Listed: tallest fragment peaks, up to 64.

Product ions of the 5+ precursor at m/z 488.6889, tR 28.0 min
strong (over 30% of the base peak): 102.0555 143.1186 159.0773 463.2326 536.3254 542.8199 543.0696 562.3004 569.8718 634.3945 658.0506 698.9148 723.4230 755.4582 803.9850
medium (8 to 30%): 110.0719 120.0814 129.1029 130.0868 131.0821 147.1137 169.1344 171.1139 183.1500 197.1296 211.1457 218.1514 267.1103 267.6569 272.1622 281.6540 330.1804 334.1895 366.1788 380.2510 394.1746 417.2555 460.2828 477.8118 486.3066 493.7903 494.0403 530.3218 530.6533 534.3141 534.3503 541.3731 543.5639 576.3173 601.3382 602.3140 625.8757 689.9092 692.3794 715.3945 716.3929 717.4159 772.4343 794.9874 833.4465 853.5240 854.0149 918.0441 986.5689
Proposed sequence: TGIPVHEVPLEEALKREPLLAK
Estimated probability: 0.99
Calculated monoisotopic mass: 2438.3897 Da | Precursor error: +7.5 ppm | Explained intensity: 72% | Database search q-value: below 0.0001 | Neutral mass: 2438.408 Da | Order taken from the database: T1-G2, P4-V5, K15-E17, P18-L20
Ion assignments: 147.1137 y(1); 218.1514 y(2); 541.3731 y(5); 477.8118 y(8)++; 534.3503 y(9)++; 569.8718 y(10)++; 380.2510 y(10)+++; 634.3945 y(11)++; 698.9148 y(12)++; 755.4582 y(13)++; 803.9850 y(14)++; 536.3254 y(14)+++; 853.5240 y(15)++; 918.0441 y(16)++; 986.5689 y(17)++; 658.0506 y(17)+++; 723.4230 y(19)+++; 159.0773 b(2); 272.1622 b(3); 129.1029 y(1)-H2O; 130.0868 y(1)-NH3; 625.8757 y(11)-NH3++; 689.9092 y(12)-H2O++; 794.9874 y(14)-H2O++; 131.0821 a(2); 143.1186 internal GI-CO; 169.1344 internal PV-CO; 171.1139 internal GI; 183.1500 internal IP-CO; 197.1296 internal PV; 211.1457 internal IP; 267.1103 internal HE; 334.1895 internal PVH; 366.1788 internal VHE; 463.2326 internal PVHE; 562.3004 internal PVHEV; 102.0555 imm. E; 110.0719 imm. H

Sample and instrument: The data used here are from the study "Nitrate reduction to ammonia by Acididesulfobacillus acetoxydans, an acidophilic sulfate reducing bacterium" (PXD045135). Source species: Acididesulfobacillus acetoxydans. Conditions of this sample: strain: DSM 29876; material: cells; medium: anoxic basal medium with glycerol and yeast extract; time: mid-exponential phase; treatment: sulfate as electron acceptor (20 mM sulfate). Peptides were produced with trypsin as the protease. Run on Orbitrap Exploris 480, fragmented with HCD.